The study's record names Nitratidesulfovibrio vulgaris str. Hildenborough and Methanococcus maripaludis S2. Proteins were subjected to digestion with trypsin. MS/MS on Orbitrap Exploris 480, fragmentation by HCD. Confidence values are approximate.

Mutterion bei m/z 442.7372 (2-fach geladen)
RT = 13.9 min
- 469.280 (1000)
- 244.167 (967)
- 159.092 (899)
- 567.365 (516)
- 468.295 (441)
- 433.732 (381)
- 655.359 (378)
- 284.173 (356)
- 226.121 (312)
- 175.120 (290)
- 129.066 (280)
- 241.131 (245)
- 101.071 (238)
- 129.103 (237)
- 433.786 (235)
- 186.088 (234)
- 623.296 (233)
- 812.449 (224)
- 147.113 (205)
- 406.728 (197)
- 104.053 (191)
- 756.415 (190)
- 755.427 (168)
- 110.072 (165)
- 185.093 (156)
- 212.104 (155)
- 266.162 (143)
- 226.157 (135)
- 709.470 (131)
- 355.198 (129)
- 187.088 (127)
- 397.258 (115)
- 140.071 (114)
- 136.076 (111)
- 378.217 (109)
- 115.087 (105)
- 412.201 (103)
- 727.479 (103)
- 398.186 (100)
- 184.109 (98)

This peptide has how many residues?
The peptide has 7 residues.

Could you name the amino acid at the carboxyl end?
It is lysine (K).

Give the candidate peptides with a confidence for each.
QTWPQPK [near certain, 99%]

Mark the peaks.
101.071 a1
129.103 y1-18
147.113 y1
159.092 imm(W)
212.104 b2-18
226.121 internal PQ
226.157 y2-18
244.167 y2
355.198 y3-17
398.186 b3-18
412.201 internal WPQ
433.732 prec-18^2
469.280 y4
623.296 b5-18
655.359 y5
756.415 y6